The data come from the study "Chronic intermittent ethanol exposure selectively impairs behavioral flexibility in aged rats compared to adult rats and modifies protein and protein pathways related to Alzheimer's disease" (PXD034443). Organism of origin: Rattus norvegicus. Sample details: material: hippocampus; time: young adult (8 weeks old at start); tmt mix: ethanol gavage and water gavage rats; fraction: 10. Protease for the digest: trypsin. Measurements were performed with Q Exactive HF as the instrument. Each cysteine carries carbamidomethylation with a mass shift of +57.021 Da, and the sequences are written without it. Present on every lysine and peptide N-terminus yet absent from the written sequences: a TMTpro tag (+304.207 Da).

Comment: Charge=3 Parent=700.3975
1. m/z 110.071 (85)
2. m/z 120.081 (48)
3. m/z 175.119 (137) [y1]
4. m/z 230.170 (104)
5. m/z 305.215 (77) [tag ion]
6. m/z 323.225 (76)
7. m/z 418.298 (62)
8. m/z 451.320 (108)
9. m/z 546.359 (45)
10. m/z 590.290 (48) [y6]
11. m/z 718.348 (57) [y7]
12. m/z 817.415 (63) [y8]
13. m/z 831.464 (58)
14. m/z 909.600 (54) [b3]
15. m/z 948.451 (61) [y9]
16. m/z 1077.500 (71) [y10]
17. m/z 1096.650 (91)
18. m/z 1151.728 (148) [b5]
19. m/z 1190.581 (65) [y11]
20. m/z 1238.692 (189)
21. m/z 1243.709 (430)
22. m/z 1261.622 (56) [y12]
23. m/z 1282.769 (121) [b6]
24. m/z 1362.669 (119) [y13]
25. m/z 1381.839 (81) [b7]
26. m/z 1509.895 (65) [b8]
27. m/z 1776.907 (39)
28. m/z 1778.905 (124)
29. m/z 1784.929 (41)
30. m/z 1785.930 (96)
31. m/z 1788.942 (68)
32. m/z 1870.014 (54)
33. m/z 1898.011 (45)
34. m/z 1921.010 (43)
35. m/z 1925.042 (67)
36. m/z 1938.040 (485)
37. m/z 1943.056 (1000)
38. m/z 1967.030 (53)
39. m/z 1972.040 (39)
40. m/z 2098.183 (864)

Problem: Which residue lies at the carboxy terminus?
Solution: Arginine, R.

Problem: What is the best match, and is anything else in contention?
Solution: KTALEMVQAAGTDR
Probability correct: 99%
Competing matches: n/a

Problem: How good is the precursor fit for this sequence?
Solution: Computed m/z 700.3973, giving +0.2 ppm error.